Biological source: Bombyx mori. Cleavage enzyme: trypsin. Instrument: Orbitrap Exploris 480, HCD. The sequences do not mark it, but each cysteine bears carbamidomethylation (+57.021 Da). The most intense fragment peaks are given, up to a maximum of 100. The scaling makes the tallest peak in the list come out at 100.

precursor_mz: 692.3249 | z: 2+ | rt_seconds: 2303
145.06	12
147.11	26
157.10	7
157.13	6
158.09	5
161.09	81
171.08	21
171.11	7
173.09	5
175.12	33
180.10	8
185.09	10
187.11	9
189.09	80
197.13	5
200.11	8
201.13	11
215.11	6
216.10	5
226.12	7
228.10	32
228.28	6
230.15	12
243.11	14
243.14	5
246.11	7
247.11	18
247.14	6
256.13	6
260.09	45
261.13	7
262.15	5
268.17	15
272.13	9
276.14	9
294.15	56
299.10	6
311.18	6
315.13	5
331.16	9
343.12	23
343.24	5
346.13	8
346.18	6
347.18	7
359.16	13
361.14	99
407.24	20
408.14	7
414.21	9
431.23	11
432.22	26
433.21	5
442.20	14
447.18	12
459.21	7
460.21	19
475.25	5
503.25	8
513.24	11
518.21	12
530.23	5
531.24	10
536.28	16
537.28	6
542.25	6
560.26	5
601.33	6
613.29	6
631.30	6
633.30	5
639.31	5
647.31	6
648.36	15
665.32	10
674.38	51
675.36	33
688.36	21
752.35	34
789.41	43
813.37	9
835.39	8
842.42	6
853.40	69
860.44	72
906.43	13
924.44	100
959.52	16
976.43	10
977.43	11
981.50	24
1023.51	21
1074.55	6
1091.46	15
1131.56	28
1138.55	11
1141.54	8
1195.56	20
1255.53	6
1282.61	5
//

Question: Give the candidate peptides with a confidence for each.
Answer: TSGDVATSEEIM(+15.99)K
How sure: 99%
Alternative assignments: none close

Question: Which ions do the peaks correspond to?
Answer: 924.44 is y8, 361.14 is b4, 161.09 is a2, 189.09 is b2, 860.44 is y8-CH4SO, 853.40 is y7, 294.15 is y2, 260.09 is SGD internal, 789.41 is y7-CH4SO, 752.35 is y6, 228.10 is b3-H2O, 1131.56 is y11-CH4SO, 147.11 is y1, 343.12 is b4-H2O, 1023.51 is y9, 171.08 is b2-H2O, 688.36 is y6-CH4SO, 1195.56 is y11, 460.21 is b5, 959.52 is y9-CH4SO, 536.28 is y4, 442.20 is b5-H2O, 906.43 is y8-H2O, 359.16 is SGDV internal, 230.15 is y2-CH4SO, 447.18 is TSEE internal, 145.06 is SG internal, 513.24 is b6-H2O, 531.24 is b6, 665.32 is y5, 272.13 is GDV internal, 276.14 is y2-H2O, 346.13 is SEE internal, 503.25 is y9-H2O²⁺, 835.39 is y7-H2O, 246.11 is b3, 459.21 is SEEI internal, 171.11 is VA internal, 261.13 is IM(+15.99) internal, 647.31 is y5-H2O, 1074.55 is y10-CH4SO, 601.33 is y5-CH4SO, 243.14 is EI internal, 343.24 is y3-CH4SO, 173.09 is AT internal

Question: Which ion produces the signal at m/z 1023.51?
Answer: m/z 1023.51: y9, the last 9 residues (VATSEEIMK), charge 1+.